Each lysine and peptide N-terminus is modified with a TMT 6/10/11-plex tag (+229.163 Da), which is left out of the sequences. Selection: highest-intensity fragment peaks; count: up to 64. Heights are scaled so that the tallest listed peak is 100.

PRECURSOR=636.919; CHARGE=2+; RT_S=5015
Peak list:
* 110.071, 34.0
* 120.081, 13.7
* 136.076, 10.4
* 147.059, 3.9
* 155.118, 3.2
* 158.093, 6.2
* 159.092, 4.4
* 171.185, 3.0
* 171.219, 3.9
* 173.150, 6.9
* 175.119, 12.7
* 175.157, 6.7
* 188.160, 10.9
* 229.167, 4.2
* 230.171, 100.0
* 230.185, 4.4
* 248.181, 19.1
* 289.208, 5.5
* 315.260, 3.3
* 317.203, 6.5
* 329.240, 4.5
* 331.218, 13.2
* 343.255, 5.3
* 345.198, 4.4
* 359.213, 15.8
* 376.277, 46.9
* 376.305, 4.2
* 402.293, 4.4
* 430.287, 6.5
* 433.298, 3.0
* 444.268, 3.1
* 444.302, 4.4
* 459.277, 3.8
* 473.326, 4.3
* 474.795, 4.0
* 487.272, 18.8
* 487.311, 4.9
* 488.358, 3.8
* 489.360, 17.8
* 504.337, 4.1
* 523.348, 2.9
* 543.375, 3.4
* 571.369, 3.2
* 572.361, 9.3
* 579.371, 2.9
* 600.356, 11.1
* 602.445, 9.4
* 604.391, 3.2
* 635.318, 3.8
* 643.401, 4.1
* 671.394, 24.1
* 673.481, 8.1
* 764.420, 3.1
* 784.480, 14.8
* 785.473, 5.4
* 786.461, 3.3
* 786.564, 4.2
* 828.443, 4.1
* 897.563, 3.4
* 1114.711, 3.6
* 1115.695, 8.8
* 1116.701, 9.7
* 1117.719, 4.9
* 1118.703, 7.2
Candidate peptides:
- EQLALLK 85%
- EQLAILK 10%
Modified residues: only the fixed ones; Cleavages seen: 6 of 6; Order taken from the database: none
Identified fragments (first sequence): intact tag = 230.171, a(1)+ = 331.218, b(1)+ = 359.213, y(1)+ = 376.277, a(2)+ = 459.277, b(2)+ = 487.272, y(2)+ = 489.360, a(3)+ = 572.361, b(3)+ = 600.356, y(3)+ = 602.445, a(4)+ = 643.401, b(4)+ = 671.394, y(4)+ = 673.481, b(5)+ = 784.480, y(5)+ = 786.564, b(6)+ = 897.563

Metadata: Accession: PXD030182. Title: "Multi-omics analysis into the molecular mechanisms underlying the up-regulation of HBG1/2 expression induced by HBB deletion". The sample was taken from Homo sapiens. Sample details: strain: HUDEP2; material: cells; mixed conditions: wild type and HBB knockout. Peptides were produced with trypsin as the protease. Setup: LTQ Orbitrap, HCD.